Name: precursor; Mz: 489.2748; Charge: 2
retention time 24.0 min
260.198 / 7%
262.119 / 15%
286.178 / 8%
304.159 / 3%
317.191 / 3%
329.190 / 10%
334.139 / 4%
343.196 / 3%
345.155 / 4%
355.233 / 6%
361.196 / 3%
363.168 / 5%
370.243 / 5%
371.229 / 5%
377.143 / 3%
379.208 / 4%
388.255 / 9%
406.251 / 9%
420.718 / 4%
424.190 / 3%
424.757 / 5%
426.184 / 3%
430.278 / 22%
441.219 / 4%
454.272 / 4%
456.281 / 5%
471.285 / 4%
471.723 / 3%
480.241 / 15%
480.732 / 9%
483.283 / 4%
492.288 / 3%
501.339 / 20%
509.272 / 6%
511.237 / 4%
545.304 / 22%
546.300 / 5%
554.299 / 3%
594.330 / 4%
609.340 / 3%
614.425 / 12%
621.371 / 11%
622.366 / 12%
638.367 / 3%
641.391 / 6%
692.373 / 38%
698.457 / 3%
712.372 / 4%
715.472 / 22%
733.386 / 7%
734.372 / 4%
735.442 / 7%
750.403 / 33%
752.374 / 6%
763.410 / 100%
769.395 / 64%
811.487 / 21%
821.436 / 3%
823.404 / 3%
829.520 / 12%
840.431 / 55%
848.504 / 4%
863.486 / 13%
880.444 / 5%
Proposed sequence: TLAFDLAAR
Estimated confidence: 99%
PTMs: none | Monoisotopic mass: 976.5342 Da | Mass error: +0.9 ppm | Explained intensity: 28% | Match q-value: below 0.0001
Ions assigned: y7 763.410 | y6 692.373 | y4 430.278 | y5 545.304 | b3 286.178 | internal-AFD 334.139 | y3 317.191
Likely also present: FNTLIQIK (2+, m/z 488.80): y2 260.198 | b2 262.119 | b3 363.168 | y3 388.255 | y4 501.339 | y5 614.425 | y6 715.472 | y7 829.520

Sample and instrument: Digestion was done with trypsin. Instrument used: Orbitrap Exploris 480. Fragmentation used: HCD.